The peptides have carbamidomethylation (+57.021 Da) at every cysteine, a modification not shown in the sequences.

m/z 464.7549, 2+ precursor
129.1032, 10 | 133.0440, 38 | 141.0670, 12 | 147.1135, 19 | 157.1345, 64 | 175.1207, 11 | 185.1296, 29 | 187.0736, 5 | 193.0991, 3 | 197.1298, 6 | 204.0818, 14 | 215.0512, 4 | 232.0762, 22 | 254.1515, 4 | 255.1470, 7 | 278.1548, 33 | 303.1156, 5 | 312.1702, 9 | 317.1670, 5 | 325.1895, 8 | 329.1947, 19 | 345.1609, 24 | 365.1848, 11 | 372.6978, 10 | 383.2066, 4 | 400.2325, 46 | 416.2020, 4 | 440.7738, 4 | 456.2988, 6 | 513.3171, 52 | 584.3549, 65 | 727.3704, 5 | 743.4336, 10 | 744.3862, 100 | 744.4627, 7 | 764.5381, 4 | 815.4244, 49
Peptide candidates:
1) LACALAGPR - very strong
Elemental formula: C39H69N13O11S | Precursor mass error: -0.8 ppm | Protein match: Bromodomain and WD repeat-containing protein 3 (LOC113505718, A0A7E5WUW7) | Residues: 907-915 | Species: Trichoplusia ni | Observed mass: 927.495 Da | Residues the ladder does not order: G7-P8
Fragment matches:
ion	m/z
immonium C(cam)	133.0440
a2	157.1345
y1	175.1207
b2	185.1296
int AC-CO	204.0818
int AC	232.0762
y2-NH3	255.1470
int ACA	303.1156
y3-NH3	312.1702
a3	317.1670
y3	329.1947
b3	345.1609
y7++	372.6978
y4-NH3	383.2066
y4	400.2325
b4	416.2020
y5	513.3171
y6	584.3549
y7	744.3862
y8	815.4244

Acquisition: Material from Trichoplusia ni was analysed. Recorded for this sample: strain: High Five cells; material: purified recombinant human UBR4/KCMF1/CALM1 complex with copurified insect proteins; extract: HisTrap affinity and size-exclusion purification. Protease for the digest: trypsin. Which instrument and fragmentation? Orbitrap Exploris 480 and HCD.